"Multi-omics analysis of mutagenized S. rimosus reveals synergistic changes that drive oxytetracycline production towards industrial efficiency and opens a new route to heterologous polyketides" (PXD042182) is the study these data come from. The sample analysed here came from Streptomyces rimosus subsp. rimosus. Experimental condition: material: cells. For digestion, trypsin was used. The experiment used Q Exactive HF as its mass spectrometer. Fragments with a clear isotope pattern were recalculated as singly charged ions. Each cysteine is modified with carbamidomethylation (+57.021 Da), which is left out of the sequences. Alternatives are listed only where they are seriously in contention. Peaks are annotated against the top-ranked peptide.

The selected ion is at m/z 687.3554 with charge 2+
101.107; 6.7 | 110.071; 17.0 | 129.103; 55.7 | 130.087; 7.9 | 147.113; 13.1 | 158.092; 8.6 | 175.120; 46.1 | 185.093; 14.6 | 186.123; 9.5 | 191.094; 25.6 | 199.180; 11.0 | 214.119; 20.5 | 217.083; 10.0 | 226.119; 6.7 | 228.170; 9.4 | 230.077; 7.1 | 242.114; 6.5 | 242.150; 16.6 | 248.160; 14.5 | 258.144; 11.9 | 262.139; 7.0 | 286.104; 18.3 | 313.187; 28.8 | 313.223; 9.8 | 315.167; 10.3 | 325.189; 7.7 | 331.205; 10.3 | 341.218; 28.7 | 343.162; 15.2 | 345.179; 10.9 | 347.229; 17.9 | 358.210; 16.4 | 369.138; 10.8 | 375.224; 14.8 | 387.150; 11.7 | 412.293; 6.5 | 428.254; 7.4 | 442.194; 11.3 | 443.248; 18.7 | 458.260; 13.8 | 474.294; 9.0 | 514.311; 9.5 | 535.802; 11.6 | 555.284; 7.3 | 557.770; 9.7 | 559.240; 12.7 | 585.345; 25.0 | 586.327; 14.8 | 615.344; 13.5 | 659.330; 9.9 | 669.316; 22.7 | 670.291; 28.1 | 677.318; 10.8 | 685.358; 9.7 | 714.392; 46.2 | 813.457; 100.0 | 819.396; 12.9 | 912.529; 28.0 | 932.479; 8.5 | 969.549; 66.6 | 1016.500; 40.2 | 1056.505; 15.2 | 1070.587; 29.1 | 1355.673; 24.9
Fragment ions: 147.11 y1 +K; 358.21 y3 +PN; 514.31 y4 +R; 585.35 y5 +A; 714.39 y6 +E; 813.46 y7 +V; 912.53 y8 +V; 969.55 y9 +G; 1070.59 y10 +T; 535.80 y10²⁺; 586.33 y11²⁺ +T; 1016.50 b10; 129.10 y1-H2O; 130.09 y1-NH3; 286.10 b3-H2O; 387.15 b4-H2O; 258.14 TGV internal; 101.11 K immonium
Likeliest peptide: N[Deamidated]STTGVVEARPNK
Probability: 0.99
Formula: C56H96N18O22
Monoisotopic mass: 1372.6947 Da
Precursor mass error: +1.2 ppm
Explained intensity: 44%
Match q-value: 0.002
From protein: 2,3,4,5-tetrahydropyridine-2,6-dicarboxylate N-succinyltransferase (dapD, A0ABY3Z979)
Organism: Streptomyces rimosus